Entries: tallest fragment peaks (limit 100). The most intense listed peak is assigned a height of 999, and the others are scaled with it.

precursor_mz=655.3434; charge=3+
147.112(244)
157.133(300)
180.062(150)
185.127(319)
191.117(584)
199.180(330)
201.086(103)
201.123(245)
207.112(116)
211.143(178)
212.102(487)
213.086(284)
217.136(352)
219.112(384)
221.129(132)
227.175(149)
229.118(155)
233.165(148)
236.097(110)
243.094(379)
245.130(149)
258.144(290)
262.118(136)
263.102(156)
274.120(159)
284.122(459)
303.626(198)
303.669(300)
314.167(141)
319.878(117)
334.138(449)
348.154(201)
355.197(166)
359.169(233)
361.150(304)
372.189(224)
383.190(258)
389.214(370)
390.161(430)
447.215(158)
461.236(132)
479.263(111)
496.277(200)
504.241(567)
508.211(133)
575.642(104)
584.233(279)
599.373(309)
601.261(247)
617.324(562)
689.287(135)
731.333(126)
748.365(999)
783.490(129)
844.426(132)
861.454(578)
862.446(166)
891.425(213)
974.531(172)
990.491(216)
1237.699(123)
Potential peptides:
* IAEFFPDAVLIMLDNQK (very high)
Mods: none
Calculated monoisotopic mass: 1963.0125 Da
Error: -2.1 ppm
Backbone bonds with an ion: 11 of 16
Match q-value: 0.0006
Protein: ER membrane protein complex subunit 9 (EMC9, Q9Y3B6)
Protein positions: 104-120
Taxon: Homo sapiens
Measured neutral mass: 1963.008 Da
Order not fixed by the main ion series: I1-A2, F5-A8, N15-Q16
Ions assigned: 147.112 y1, 157.133 a2, 185.127 b2, 258.144 y2-NH3, 284.122 internal PDA, 314.167 b3, 348.154 internal AEF, 372.189 y3-NH3, 383.190 internal PDAV, 389.214 y3, 461.236 b4, 479.263 y8-NH3²⁺, 496.277 internal PDAVL, 504.241 y4, 617.324 y5, 731.333 y6-NH3, 748.365 y6, 844.426 y7-NH3, 861.454 y7, 891.425 b8, 974.531 y8, 990.491 b9

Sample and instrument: Species listed for the study: Caenorhabditis elegans and Homo sapiens. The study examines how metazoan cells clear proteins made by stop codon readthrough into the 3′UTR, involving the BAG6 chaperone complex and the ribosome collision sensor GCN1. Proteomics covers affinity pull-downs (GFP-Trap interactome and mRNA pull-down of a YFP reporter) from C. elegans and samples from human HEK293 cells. The protease used was trypsin. These are HCD spectra acquired on Q Exactive HF.